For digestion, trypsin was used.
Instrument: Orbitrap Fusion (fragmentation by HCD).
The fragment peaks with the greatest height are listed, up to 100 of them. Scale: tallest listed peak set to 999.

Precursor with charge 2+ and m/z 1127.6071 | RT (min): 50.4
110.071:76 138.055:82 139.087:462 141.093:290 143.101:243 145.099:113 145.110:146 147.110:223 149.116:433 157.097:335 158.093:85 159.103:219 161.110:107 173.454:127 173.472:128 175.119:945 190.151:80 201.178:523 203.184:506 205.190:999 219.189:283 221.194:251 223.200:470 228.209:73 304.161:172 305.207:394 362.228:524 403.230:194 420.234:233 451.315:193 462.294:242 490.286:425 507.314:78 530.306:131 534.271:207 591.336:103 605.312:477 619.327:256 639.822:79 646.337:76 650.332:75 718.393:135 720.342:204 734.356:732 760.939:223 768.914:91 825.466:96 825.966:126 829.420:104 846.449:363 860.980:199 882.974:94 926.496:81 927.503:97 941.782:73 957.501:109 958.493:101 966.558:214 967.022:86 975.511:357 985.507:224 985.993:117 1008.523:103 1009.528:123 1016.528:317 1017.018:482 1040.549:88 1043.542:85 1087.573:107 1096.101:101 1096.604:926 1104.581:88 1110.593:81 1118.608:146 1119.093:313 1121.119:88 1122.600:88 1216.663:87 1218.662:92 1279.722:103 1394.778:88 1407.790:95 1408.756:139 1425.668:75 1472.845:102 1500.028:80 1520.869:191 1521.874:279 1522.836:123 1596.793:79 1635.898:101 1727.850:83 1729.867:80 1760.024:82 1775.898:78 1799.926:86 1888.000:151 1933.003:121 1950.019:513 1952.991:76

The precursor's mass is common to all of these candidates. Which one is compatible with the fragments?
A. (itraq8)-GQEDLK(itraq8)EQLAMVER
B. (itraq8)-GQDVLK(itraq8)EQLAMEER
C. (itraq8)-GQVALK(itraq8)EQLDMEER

Choice A ((itraq8)-GQEDLK(itraq8)EQLAMVER). Matched fragment ions of the b and y series: 23 for A, 8 for B and 6 for C.

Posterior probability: 99%
Ion assignments:
mz,ion
158.09,y1-NH3
175.12,y1
304.16,y2
362.23,b1
403.23,y3
462.29,a2
490.29,b2
534.27,y4
591.34,a3
605.31,y5
619.33,b3
718.39,y6
734.36,b4
760.94,y10^2
768.91,b8^2
825.47,b9^2
825.97,b9^2 isotope
829.42,b5-H2O
846.45,y7
860.98,b10^2
882.97,y12^2
926.50,b11^2
967.02,b12-H2O^2
975.51,y8
1040.55,b13^2
1118.61,parent-H2O^2
1119.09,parent-NH3^2
1279.72,b6
1407.79,y9
1520.87,y10
1521.87,y10 isotope
1635.90,y11